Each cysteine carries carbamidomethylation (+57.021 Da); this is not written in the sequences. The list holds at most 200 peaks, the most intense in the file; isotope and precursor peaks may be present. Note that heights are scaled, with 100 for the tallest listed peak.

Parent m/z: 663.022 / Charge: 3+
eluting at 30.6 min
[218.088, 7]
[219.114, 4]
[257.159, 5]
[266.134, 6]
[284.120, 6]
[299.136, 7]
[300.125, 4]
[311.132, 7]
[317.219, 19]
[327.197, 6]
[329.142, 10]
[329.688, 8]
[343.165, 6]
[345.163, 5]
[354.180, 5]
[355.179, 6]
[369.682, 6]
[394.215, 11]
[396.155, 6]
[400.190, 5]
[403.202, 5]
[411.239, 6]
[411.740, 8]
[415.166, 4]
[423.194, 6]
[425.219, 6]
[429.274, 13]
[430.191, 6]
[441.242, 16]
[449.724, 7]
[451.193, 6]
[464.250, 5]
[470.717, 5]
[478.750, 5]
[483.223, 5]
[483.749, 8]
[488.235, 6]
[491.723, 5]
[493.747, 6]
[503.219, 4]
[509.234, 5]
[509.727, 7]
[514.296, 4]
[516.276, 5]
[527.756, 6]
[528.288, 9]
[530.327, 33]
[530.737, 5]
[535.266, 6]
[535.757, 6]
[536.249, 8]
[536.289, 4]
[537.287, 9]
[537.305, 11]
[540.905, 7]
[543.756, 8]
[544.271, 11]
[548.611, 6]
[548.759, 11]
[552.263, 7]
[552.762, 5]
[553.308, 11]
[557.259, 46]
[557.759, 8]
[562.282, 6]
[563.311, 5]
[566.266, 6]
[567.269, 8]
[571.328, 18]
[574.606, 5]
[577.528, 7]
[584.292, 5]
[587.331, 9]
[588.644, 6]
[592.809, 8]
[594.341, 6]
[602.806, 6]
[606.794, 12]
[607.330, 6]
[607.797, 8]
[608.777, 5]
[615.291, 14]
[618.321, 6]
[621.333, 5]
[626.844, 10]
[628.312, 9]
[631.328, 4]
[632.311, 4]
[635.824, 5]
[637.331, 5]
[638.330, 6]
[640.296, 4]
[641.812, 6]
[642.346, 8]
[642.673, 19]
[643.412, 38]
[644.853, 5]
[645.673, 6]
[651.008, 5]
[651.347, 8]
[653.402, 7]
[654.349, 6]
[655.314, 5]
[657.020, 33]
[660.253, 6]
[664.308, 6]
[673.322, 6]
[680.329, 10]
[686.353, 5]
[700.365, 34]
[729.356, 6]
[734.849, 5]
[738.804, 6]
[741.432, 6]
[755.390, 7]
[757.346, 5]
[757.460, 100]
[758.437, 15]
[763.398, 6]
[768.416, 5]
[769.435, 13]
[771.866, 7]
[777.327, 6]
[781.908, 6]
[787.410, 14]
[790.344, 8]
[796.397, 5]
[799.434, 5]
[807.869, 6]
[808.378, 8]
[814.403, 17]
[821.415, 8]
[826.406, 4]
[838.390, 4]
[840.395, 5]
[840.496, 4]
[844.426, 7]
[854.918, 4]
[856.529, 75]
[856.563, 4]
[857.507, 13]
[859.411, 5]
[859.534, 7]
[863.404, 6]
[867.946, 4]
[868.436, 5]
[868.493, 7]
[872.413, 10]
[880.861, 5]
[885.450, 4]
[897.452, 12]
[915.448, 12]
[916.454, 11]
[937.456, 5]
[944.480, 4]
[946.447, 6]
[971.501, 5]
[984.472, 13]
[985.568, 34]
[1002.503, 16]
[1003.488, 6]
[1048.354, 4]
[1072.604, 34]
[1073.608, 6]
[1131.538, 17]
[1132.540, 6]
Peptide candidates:
#1 AKGNSIEGGTSEVNLNVVAK [0.99]
Formula: C83H143N25O31
Theoretical neutral mass: 1986.0382 Da
Backbone bonds with an ion: 12 of 19
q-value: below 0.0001
Protein: Acyl-CoA dehydrogenase (CCNA_02128, A0A0H3CB66)
Position in protein: 373-392
Species: Caulobacter vibrioides
Neutral mass: 1986.044 Da
Residues the ladder does not order: A1-G3, N4-I6, N16-V17, A19-K20
Peak identities:
757.460,y7
856.529,y8
557.259,b12-H2O^2
643.412,y6
700.365,b7
1072.604,y10
985.568,y9
657.020,precursor-H2O^3
530.327,y5
317.219,y3
571.328,b6
814.403,b9
1131.538,b12
1002.503,b11
984.472,b11-H2O
915.448,b10
606.794,b13-H2O^2
897.452,b10-H2O
553.308,b6-H2O
916.454,b10 isotope
587.331,y11^2
528.288,y10-NH3^2
557.759,b12-H2O^2 isotope
449.724,b10-NH3^2
729.356,b15^2
566.266,b12^2
1132.540,b12 isotope
343.165,internal-EVN
607.330,y12-NH3^2
1073.608,y10 isotope
257.159,b3
796.397,b9-H2O
354.180,b4-NH3
885.450,b18^2

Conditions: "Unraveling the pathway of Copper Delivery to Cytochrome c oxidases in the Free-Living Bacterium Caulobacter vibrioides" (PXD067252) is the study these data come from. Sample: Caulobacter vibrioides NA1000. Experimental condition: strain: NA1000; material: whole cells. The digest was prepared with trypsin. Source instrument: timsTOF Pro.